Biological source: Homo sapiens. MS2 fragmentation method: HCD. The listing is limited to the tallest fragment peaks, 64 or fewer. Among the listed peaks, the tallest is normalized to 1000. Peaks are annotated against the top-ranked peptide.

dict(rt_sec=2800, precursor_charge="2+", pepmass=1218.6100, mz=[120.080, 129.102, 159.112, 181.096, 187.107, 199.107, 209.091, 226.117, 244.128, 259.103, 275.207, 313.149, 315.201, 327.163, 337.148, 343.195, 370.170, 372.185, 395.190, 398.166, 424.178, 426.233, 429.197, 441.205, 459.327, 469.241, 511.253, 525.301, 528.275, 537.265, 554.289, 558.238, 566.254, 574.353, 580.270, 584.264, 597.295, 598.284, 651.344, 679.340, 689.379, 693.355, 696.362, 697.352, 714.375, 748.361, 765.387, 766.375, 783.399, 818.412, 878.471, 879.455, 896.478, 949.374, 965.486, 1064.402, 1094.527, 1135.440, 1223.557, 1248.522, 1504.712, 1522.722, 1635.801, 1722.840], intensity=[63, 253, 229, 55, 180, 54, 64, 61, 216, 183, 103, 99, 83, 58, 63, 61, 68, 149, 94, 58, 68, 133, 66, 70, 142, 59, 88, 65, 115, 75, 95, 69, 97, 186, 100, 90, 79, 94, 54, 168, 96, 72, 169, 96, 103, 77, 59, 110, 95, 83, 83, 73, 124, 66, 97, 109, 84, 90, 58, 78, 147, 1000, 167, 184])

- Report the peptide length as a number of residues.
  A total of 23 residues.

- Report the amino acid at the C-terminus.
  It is lysine (K).

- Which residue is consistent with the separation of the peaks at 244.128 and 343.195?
  The match is valine (V): gap 99.067, residue mass 99.068.

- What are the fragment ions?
  275.207 [y2 +KK]; 459.327 [y4 +AI]; 574.353 [y5 +D]; 689.379 [y6 +D]; 965.486 [y8 +FE]; 1094.527 [y9 +E]; 1522.722 [y13]; 1635.801 [y14 +L]; 1722.840 [y15 +S]; 187.107 [b2 +SV]; 244.128 [b3 +G]; 343.195 [b4 +V]; 714.375 [b8]; 129.102 [y1-H2O]; 1504.712 [y13-H2O]; 226.117 [b3-H2O]; 469.241 [b6-H2O]; 584.264 [b7-NH3]; 696.362 [b8-H2O]; 697.352 [b8-NH3]; 783.399 [b9-H2O]; 896.478 [b10-H2O]; 159.112 [a2]; 315.201 [a4]; 181.096 [internal PT-H2O]; 199.107 [internal PT]; 259.103 [internal SGN]; 372.185 [internal SGNL]; 429.197 [internal PTTE]; 558.238 [internal PTTEE]; 120.080 [imm(F)]

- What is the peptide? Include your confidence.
  SVGVSGNLSLPTTEEFEDDAIKK (99%)